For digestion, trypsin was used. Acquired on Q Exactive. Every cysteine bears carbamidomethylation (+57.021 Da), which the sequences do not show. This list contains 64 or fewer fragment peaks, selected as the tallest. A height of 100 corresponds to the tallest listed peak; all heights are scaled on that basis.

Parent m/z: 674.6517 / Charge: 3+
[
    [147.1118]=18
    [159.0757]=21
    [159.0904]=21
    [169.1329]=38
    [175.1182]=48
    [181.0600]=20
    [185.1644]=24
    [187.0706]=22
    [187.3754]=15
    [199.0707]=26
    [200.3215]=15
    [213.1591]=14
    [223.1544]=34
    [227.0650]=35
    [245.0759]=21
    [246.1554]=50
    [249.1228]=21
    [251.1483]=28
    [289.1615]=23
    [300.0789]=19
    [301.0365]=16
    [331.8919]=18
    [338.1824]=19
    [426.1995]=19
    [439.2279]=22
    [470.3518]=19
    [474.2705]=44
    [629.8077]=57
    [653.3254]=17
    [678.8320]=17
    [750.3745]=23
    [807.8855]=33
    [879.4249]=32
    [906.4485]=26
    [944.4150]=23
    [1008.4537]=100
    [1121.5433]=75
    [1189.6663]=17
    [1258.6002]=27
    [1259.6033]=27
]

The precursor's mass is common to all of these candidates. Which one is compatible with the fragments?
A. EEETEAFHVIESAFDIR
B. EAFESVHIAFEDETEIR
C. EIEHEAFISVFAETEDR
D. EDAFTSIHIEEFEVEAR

D - EDAFTSIHIEEFEVEAR.

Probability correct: 99%
Annotation: 175.1182 [y1], 246.1554 [y2], 474.2705 [y4], 750.3745 [y6], 879.4249 [y7], 1008.4537 [y8], 1121.5433 [y9], 1258.6002 [y10], 629.8077 [y10^2+], 245.0759 [b2], 227.0650 [b2-18], 159.0757 [internal-DA-28], 187.0706 [internal-DA], 223.1544 [internal-IH-28], 249.1228 [internal-FT], 251.1483 [internal-IH], 338.1824 [internal-SIH], 439.2279 [internal-TSIH], 1259.6033 [y10 M+1]